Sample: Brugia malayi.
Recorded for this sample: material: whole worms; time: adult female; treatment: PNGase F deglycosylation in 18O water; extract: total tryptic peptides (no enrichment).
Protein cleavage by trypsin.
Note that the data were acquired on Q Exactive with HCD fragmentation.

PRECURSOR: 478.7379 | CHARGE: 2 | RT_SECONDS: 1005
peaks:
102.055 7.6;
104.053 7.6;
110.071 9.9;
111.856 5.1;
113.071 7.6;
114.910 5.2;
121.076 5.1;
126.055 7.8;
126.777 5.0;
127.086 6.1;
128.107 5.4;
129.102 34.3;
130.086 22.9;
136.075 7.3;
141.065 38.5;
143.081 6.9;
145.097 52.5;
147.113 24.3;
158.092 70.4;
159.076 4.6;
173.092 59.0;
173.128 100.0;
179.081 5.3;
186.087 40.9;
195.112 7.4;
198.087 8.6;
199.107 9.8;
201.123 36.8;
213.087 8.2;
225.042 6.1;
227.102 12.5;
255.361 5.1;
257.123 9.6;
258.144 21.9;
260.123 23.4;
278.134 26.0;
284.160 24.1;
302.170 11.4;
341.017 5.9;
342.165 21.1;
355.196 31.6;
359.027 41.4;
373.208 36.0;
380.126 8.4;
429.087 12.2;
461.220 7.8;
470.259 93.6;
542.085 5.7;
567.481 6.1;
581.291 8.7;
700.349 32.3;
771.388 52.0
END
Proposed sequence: NAATEPPEK
Conf.: almost certain, 99%
Close rivals: -
Mods: none | Calculated monoisotopic mass: 955.4611 Da | Precursor error: +0.2 ppm | Source protein: carbonyl reductase (NADPH) (Bm1_44405, A0A0K0IP49) | Protein positions: 135-143 | Taxon: Brugia malayi
Assignments: imm(E) at 102.055; y1-H2O at 129.102; y1-NH3 at 130.086; internal-AA at 143.081; internal-AT-CO at 145.097; y1 at 147.113; a2 at 158.092; internal-AT at 173.092; b2 at 186.087; internal-PP at 195.112; internal-EP-CO at 199.107; internal-EP at 227.102; b3 at 257.123; y2-H2O at 258.144; y6-NH3(2+) at 342.165; y3-H2O at 355.196; y3 at 373.208; y4 at 470.259; y5-H2O at 581.291; y6 at 700.349; y7 at 771.388